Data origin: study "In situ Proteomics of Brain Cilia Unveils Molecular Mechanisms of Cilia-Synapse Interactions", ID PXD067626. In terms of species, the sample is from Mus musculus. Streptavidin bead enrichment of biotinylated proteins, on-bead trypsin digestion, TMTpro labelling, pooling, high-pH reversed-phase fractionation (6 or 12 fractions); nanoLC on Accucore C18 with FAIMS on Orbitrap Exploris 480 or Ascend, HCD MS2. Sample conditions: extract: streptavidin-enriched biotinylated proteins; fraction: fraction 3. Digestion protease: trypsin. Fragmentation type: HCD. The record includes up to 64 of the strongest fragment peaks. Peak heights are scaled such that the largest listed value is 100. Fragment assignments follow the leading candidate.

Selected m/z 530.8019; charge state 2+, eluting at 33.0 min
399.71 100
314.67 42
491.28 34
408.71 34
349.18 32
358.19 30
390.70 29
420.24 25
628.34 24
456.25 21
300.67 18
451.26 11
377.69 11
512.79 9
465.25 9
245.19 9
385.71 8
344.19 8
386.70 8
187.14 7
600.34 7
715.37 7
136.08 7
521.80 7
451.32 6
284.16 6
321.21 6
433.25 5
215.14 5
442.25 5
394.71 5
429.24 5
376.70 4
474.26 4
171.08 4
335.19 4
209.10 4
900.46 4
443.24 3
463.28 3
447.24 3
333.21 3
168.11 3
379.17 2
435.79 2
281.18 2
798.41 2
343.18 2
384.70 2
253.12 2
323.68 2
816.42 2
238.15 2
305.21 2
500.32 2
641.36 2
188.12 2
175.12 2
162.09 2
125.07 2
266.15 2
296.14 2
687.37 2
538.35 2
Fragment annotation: {"245.19": "y2 +LL", "641.36": "y6", "420.24": "b1 +[TMTpro]-D", "491.28": "b2 +A", "628.34": "b3 +H", "715.37": "b4 +S", "358.19": "b4²⁺", "816.42": "b5 +T", "408.71": "b5²⁺", "465.25": "b6²⁺ +L", "349.18": "b4-H2O²⁺", "798.41": "b5-H2O", "399.71": "b5-H2O²⁺", "456.25": "b6-H2O²⁺", "463.28": "a2", "600.34": "a3", "687.37": "a4", "521.80": "parent-H2O²⁺", "187.14": "internal TL-CO", "209.10": "internal AH", "215.14": "internal TL", "296.14": "internal AHS", "305.21": "tag ion"}
Sequences that fit:
* [TMTpro]-DAHSTLL 0.95
Formula: C40[13C]7H78N10[15N]2O15 | Calculated monoisotopic mass: 1059.5885 Da | Intensity explained: 59% | Backbone bonds with an ion: 6 of 6 | Protein match: Protein NipSnap homolog 1 (Nipsnap1, O55125) | Protein positions: 57-63 | Species: Mus musculus | Neutral mass: 1059.589 Da | Residues whose order the peaks leave open: none